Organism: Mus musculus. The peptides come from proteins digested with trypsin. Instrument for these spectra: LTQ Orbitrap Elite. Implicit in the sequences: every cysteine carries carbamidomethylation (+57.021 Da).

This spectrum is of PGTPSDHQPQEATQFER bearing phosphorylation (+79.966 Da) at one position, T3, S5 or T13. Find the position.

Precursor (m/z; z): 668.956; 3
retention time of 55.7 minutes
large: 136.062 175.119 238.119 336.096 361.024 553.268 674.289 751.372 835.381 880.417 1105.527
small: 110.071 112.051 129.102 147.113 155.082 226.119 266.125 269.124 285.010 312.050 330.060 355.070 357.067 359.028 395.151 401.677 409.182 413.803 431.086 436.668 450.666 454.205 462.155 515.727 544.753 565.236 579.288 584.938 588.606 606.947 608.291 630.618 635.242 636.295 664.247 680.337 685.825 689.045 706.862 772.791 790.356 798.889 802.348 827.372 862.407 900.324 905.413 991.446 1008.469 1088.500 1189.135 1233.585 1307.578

Fits T3, not S5: b3+ at 336.096 and y14++ at 835.381. Supporting ion data: y14++ at 835.381, y7+ at 880.417 and y9+ at 1105.527. Fit: T3, not T13. The modified site is T3, giving PGT(ph)PSDHQPQEATQFER.

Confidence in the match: 99%
Explained peaks: H immonium 110.071; b2+ 155.082; y1+ 175.119; y3++ 226.119; b3-H3PO4+ 238.119; int. HQ 266.125; b3+ 336.096; b8-H3PO4++ 401.677; b8++ 450.666; y9-NH3++ 544.753; y9++ 553.268; int. PSDHQ 565.236; y4+ 579.288; y10-H2O++ 608.291; precursor-H3PO4+++ 636.295; b7-H3PO4+ 674.289; y5+ 680.337; y11++ 685.825; y6+ 751.372; b8-H3PO4+ 802.348; y14++ 835.381; y7-H2O+ 862.407; y7+ 880.417; b8+ 900.324; y16-H3PO4++ 905.413; y8-NH3+ 991.446; y8+ 1008.469; y9-NH3+ 1088.500; y9+ 1105.527; y10+ 1233.585